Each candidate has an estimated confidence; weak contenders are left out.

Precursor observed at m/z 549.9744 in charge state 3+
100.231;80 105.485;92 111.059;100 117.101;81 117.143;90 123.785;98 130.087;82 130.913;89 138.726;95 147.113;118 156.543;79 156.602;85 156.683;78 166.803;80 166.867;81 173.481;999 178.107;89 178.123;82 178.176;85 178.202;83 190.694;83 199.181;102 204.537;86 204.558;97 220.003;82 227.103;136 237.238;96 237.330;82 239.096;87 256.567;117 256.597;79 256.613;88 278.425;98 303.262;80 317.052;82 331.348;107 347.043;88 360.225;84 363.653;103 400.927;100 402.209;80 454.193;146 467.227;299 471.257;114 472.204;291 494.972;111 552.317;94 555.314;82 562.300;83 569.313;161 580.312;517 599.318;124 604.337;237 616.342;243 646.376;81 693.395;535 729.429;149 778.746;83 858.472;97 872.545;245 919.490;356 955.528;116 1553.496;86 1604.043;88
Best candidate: TLDHILPELQQGGVK
Reliability: almost certain, 99%
Alternative assignments: none
Theoretical neutral mass: 1646.8992 Da; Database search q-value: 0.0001; Source protein: Sirohydrochlorin cobaltochelatase CbiKC (cbiKc, Q72CB8); Taxon: Nitratidesulfovibrio vulgaris; Order not fixed by the main ion series: T1-H4, G12-V14
Peaks accounted for: 147.113 = y1, 360.225 = y4, 616.342 = y6, 729.429 = y7, 858.472 = y8, 955.528 = y9, 467.227 = b4, 580.312 = b5, 693.395 = b6, 919.490 = b8, 130.087 = y1-NH3, 471.257 = y5-NH3, 599.318 = y6-NH3, 562.300 = b5-H2O, 552.317 = a5

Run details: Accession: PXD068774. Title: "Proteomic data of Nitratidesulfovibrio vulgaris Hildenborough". Sample: Nitratidesulfovibrio vulgaris str. Hildenborough. Recorded for this sample: strain: Hildenborough DSM 644; material: whole cell pellet; treatment: no sulfamethoxazole; dose: 0 µM; medium: hydrogen, acetate, sulfate; time: day 31, late stationary phase; extract: tryptic digest of crude extract. The protease used was trypsin. Instrument: Orbitrap Fusion, HCD.